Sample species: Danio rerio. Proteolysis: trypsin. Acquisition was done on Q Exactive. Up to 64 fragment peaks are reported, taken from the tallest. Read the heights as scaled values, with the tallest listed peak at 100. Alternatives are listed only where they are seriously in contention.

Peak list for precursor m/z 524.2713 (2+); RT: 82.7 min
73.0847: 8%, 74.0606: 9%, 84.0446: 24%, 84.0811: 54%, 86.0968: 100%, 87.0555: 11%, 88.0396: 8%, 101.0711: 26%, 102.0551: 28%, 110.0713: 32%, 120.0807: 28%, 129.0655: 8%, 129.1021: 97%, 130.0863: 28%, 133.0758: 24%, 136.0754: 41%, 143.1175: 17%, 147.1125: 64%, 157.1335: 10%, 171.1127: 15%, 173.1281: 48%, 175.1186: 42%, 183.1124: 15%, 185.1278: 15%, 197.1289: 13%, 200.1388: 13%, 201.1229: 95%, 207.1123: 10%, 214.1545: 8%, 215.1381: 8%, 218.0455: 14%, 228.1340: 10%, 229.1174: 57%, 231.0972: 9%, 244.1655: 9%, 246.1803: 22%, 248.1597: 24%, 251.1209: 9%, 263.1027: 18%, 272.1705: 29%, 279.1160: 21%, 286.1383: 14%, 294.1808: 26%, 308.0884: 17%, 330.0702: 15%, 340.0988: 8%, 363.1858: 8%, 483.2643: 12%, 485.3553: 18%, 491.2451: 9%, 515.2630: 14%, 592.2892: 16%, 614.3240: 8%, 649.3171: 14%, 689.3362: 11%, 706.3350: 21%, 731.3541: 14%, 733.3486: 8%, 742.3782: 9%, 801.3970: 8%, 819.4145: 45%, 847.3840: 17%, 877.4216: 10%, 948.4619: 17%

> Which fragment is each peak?
147.1125: y1; 248.1597: y2; 363.1858: y3; 491.2451: y4; 592.2892: y5; 706.3350: y6; 819.4145: y7; 948.4619: y8; 229.1174: b2; 129.1021: y1-H2O; 130.0863: y1-NH3; 201.1229: a2; 515.2630: precursor-H2O²⁺; 74.0606: imm(T); 84.0446: imm(E-H2O); 84.0811: imm(K-NH3); 86.0968: imm(L/I); 87.0555: imm(N); 88.0396: imm(D); 101.0711: imm(Q); 102.0551: imm(E)

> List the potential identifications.
- VELNTQDTK | 99%

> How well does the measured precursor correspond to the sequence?
The m/z calculates to 524.2695, so the error is +3.5 ppm.

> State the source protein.
Zinc finger protein 638 isoform X1 (znf638, A0AC58G3M4), residues 1228 to 1236.

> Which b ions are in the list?
b2.